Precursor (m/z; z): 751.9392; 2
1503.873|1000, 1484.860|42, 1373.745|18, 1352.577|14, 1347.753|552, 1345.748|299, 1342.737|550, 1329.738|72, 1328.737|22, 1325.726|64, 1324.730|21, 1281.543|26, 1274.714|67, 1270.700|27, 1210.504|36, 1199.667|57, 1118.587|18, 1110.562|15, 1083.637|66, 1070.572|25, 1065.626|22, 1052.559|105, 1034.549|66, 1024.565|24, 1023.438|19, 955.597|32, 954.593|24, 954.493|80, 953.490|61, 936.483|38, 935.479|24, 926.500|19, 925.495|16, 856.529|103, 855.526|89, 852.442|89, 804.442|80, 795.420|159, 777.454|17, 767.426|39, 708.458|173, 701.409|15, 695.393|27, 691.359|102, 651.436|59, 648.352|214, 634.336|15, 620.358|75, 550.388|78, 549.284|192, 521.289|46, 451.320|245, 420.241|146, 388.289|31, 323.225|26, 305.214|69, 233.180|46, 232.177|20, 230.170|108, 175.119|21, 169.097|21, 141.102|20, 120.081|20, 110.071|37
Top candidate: (tmtpro)-DEVFGTVK(tmtpro), probability 99%
Mods: a TMTpro tag on the N-terminus and a TMTpro tag on K8
Elemental formula: C56[13C]14H113N11[15N]4O20
Theoretical neutral mass: 1501.8637 Da
Precursor mass error: +0.1 ppm
Intensity explained: 36%
Backbone bonds with an ion: 7 of 7
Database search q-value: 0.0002
Protein's organism: Rattus norvegicus
Fragment assignments:
120.081,imm(F)
305.214,cleaved tag
420.241,b1
451.320,y1
521.289,a2
549.284,b2
550.388,y2
620.358,a3
648.352,b3
651.436,y3
708.458,y4
767.426,a4
795.420,b4
852.442,b5
855.526,y5
925.495,a6
935.479,b6-H2O
953.490,b6
954.593,y6
1024.565,a7
1034.549,b7-H2O
1052.559,b7
1065.626,y7-H2O
1083.637,y7

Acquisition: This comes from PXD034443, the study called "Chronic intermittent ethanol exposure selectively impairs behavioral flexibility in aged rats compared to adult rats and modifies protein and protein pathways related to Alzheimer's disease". The analysed material came from Rattus norvegicus. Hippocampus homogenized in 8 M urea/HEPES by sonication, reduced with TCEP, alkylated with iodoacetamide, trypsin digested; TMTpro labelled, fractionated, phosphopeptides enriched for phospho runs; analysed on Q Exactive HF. Conditions of this sample: material: hippocampus; time: young adult (8 weeks old at start); tmt mix: ethanol gavage and water gavage rats; fraction: 1. The peptides result from digestion with trypsin. The mass spectrometer used for acquisition was Q Exactive HF.